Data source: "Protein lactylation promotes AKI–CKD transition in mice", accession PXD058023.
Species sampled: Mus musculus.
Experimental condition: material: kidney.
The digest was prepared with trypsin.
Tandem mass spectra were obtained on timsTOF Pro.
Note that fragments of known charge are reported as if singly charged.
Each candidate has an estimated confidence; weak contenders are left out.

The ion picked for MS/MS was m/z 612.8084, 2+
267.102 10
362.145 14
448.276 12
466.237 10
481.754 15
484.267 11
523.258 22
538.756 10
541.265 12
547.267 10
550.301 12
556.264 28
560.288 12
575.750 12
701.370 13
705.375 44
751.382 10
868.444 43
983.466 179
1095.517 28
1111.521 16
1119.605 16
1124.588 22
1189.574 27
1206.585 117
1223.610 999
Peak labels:
y3	448.276
y8-H2O++	547.267
y8++	556.264
y5	705.375
y6	868.444
y7	983.466
y8	1111.521
Proposed peptide: LQDYEQK[Lactyl]TK
Probability correct: 65%
Also possible: LQDYEQKTK[Lactyl] - 20%
The doubt is over which residue is modified.
Protein: Ezrin (Ezr, P26040) | Species: Mus musculus | Observed mass: 1223.602 Da